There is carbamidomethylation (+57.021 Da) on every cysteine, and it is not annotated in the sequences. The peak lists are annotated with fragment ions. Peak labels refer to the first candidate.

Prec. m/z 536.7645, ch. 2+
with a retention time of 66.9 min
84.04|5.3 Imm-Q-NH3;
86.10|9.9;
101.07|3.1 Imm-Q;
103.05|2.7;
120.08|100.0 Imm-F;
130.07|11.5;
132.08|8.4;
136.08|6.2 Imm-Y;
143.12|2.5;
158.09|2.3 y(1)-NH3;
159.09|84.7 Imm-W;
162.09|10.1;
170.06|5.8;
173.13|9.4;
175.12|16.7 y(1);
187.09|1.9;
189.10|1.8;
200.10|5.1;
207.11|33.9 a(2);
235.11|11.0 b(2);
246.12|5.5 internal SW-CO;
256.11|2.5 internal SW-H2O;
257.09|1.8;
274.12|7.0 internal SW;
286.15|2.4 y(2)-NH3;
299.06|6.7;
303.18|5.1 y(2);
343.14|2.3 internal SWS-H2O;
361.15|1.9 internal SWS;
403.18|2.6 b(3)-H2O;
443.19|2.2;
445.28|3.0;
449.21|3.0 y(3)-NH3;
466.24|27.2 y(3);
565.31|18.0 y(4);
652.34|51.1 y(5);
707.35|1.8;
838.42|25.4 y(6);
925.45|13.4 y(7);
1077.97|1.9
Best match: FSWSVYQR
Probability correct: 0.99
Modifications: none
Chemical formula: C51H69N13O13
Calculated monoisotopic mass: 1071.5138 Da
Mass error: +0.6 ppm
Matched intensity: 83%
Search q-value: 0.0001

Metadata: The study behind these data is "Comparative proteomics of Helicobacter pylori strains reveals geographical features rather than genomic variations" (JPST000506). Recorded for this sample: organism: Helicobacter pylori. Protein cleavage by trypsin.